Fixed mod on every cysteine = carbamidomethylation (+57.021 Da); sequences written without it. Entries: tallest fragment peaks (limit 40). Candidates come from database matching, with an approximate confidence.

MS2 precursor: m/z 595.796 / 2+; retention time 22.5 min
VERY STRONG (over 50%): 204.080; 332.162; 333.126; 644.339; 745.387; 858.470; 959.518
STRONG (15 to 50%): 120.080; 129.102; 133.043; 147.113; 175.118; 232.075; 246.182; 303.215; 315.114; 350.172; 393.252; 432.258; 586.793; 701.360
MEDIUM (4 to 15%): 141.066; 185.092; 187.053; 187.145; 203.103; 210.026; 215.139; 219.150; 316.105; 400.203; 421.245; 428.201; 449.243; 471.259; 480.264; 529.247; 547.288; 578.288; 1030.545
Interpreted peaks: 133.043: a1 | 175.118: y1 | 187.145: TI-CO internal | 204.080: a2 | 215.139: TI internal | 232.075: b2 | 303.215: y2 | 315.114: b3-H2O | 333.126: b3 | 428.201: b4-H2O | 432.258: y3 | 471.259: y8-H2O++ | 480.264: y8++ | 529.247: b5-H2O | 547.288: y4 | 586.793: precursor-H2O++ | 644.339: y5 | 745.387: y6 | 858.470: y7 | 959.518: y8
Interpretation: CATITPDEKR (confident)
Molecular formula: C48H83N15O18S
Calculated mass: 1189.5761 Da
Explained intensity: 70%
Backbone bonds with an ion: 8 of 9
Order taken from the database: C1-A2

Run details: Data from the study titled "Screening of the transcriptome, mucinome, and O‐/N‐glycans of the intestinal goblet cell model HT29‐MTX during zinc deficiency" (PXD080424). Biological source: Homo sapiens. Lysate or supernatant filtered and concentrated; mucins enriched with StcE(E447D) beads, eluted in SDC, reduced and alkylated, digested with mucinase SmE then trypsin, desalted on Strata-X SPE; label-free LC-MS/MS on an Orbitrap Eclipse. Enzyme: trypsin. Mass spectrometer: Orbitrap Eclipse. Fragmentation method: HCD.